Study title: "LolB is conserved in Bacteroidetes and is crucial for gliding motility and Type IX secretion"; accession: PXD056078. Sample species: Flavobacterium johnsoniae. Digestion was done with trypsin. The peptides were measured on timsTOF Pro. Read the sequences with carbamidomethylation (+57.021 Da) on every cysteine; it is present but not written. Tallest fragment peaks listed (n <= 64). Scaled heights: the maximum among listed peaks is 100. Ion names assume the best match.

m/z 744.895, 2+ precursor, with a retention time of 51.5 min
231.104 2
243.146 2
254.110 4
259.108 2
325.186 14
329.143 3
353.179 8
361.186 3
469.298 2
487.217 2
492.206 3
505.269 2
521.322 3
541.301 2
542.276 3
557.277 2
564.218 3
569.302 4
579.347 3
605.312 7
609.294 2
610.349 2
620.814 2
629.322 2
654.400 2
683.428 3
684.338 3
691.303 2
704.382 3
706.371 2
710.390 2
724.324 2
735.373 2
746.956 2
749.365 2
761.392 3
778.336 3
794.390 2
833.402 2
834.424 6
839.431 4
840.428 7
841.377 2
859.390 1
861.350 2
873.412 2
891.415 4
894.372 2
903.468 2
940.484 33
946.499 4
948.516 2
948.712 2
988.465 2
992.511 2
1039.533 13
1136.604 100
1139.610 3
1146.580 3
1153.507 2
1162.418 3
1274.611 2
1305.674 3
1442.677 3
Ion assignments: 254.110 (b(3)) | 325.186 (a(4)) | 353.179 (b(4)) | 579.347 (y(5)) | 710.390 (y(6)) | 761.392 (b(8)-H2O) | 839.431 (y(7)) | 940.484 (y(8)) | 1039.533 (y(9)) | 1136.604 (y(10))
Sequence: VN(-nh3)GVPVTEMGYLVK
How sure: 70%
Precursor neutral mass: 1487.775 Da